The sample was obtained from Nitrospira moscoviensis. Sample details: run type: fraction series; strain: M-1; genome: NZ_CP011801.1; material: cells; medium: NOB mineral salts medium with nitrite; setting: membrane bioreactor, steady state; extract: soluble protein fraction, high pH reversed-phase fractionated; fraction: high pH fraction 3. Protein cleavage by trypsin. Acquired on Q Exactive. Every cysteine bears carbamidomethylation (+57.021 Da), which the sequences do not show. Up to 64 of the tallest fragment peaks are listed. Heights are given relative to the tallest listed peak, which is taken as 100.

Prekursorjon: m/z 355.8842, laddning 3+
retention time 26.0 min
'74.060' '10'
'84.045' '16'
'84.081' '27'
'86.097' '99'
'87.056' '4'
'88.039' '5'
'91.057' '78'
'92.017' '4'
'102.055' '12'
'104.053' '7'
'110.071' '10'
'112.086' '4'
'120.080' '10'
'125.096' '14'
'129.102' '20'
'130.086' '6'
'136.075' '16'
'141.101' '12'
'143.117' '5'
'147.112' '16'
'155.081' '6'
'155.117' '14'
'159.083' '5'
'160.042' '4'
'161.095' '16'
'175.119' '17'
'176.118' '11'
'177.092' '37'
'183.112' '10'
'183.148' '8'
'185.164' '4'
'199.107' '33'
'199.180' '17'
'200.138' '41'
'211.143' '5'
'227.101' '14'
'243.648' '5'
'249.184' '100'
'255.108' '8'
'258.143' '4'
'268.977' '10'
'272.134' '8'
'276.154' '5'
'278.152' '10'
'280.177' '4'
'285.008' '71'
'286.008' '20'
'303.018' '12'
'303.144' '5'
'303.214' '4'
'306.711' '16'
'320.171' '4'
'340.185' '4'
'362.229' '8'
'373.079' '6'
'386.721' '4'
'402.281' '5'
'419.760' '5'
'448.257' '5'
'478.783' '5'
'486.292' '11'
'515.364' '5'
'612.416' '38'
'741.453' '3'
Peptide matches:
#1 NIPEPLVKR, 99%
Modifications: none | Elemental formula: C48H84N14O13 | Mass error: -3.2 ppm | Matched intensity: 31% | Backbone bonds with an ion: 7 of 8 | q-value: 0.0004 | Precursor neutral mass: 1064.631 Da | Stretches of unproven order: N1-I2
Assignments:
84.05  imm E-H2O
84.08  imm K-NH3
86.10  imm L/I
87.06  a1
102.06  imm E
112.09  imm R-NH3
175.12  y1
200.14  a2
280.18  y7^3+
303.21  y2
306.71  y5^2+
340.19  internal IPE
362.23  y6-H2O^2+
402.28  y3
419.76  y7^2+
515.36  y4
612.42  y5
741.45  y6